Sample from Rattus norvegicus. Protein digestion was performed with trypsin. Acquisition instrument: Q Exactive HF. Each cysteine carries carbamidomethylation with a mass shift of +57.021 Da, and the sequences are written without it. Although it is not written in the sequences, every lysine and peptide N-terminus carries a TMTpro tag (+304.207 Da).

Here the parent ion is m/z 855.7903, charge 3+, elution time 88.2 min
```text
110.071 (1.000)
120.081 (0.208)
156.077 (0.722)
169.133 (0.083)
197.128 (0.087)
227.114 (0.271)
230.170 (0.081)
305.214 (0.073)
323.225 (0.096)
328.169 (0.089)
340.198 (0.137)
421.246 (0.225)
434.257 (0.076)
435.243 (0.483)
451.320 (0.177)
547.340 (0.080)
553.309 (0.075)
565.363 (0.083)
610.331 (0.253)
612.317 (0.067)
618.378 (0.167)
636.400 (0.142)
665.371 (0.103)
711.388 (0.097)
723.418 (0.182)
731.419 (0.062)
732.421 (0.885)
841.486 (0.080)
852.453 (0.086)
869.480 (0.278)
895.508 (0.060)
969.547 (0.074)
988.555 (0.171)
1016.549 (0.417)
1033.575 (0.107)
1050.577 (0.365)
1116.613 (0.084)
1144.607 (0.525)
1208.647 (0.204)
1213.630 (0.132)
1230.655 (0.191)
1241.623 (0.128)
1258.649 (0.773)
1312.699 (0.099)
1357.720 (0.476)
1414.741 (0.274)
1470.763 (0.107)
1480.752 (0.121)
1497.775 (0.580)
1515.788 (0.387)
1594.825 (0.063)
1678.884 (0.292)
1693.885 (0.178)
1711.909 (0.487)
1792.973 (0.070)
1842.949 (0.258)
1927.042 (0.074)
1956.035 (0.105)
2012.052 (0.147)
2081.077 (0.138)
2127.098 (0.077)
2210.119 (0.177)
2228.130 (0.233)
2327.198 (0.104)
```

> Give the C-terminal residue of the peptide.
Residue: histidine (H).

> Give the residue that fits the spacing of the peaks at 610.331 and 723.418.
gap=113.087; residue=leucine or isoleucine (L/I); residue mass=113.084

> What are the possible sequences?
ELANHFQNVGTPVMIGGGVLAH - very strong, 99%

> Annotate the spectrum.
  110.07 immonium H
  120.08 immonium F
  156.08 y(1)
  169.13 PV-CO internal
  197.13 PV internal
  227.11 y(2)
  305.21 whole tag
  328.17 PVM internal
  340.20 y(3)
  434.26 b(1)
  435.24 b(5)(2+)
  547.34 b(2)
  553.31 y(6)
  610.33 y(7)
  618.38 b(3)
  711.39 y(15)(2+)
  723.42 y(8)
  732.42 b(4)
  841.49 a(5)
  852.45 b(5)-NH3
  869.48 b(5)
  988.56 a(6)
  1016.55 b(6)
  1050.58 y(11)
  1116.61 a(7)
  1144.61 b(7)
  1208.65 y(13)
  1230.66 a(8)
  1241.62 b(8)-NH3
  1258.65 b(8)
  1357.72 b(9)
  1414.74 b(10)
  1497.78 b(11)-H2O
  1515.79 b(11)
  1594.83 b(12)-H2O
  1678.88 y(17)-H2O
  1693.89 b(13)-H2O
  1711.91 b(13)
  1842.95 b(14)
  1956.04 b(15)
  2127.10 b(18)